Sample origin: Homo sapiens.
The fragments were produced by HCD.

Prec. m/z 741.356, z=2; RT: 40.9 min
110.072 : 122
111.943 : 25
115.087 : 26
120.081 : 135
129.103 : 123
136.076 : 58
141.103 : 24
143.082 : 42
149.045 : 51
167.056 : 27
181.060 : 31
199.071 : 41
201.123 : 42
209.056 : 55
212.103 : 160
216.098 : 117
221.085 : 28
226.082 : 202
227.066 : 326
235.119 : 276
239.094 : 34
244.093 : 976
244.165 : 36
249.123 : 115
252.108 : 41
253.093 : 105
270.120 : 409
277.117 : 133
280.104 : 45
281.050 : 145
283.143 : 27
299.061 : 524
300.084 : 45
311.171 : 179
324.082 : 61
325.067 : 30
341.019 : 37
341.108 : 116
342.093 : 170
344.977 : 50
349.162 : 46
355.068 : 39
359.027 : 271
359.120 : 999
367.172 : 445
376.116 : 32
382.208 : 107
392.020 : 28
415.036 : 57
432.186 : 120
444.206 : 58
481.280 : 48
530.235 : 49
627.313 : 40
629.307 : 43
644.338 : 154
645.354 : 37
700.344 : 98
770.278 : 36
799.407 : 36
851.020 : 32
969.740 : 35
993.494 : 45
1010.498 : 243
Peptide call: NEDIPNVAVYPHN (confident, 99%)
Modifications: none | Chemical formula: C65H96N18O22 | Monoisotopic mass: 1480.6947 Da | Share of listed intensity explained: 67% | Observed mass: 1480.697 Da
Identified fragments:
110.072 : 122 imm. H
111.943 : 25 ?
115.087 : 26 ?
120.081 : 135 ?
129.103 : 123 ?
136.076 : 58 imm. Y
141.103 : 24 ?
143.082 : 42 ?
149.045 : 51 ?
167.056 : 27 ?
181.060 : 31 ?
199.071 : 41 ?
201.123 : 42 ?
209.056 : 55 ?
212.103 : 160 int PN
216.098 : 117 a2+
221.085 : 28 ?
226.082 : 202 b2-H2O+
227.066 : 326 b2-NH3+
235.119 : 276 int PH
239.094 : 34 ?
244.093 : 976 b2+
244.165 : 36 ?
249.123 : 115 ?
252.108 : 41 y2-H2O+
253.093 : 105 y2-NH3+
270.120 : 409 y2+
277.117 : 133 ?
280.104 : 45 ?
281.050 : 145 ?
283.143 : 27 ?
299.061 : 524 ?
300.084 : 45 ?
311.171 : 179 int PNV
324.082 : 61 ?
325.067 : 30 ?
341.019 : 37 ?
341.108 : 116 b3-H2O+
342.093 : 170 b3-NH3+
344.977 : 50 ?
349.162 : 46 y3-H2O+
355.068 : 39 ?
359.027 : 271 ?
359.120 : 999 b3+
367.172 : 445 y3+
376.116 : 32 ?
382.208 : 107 int PNVA
392.020 : 28 ?
415.036 : 57 ?
432.186 : 120 ?
444.206 : 58 ?
481.280 : 48 int PNVAV
530.235 : 49 y4+
627.313 : 40 ?
629.307 : 43 y5+
644.338 : 154 int PNVAVY
645.354 : 37 ?
700.344 : 98 y6+
770.278 : 36 ?
799.407 : 36 y7+
851.020 : 32 ?
969.740 : 35 ?
993.494 : 45 ?
1010.498 : 243 y9+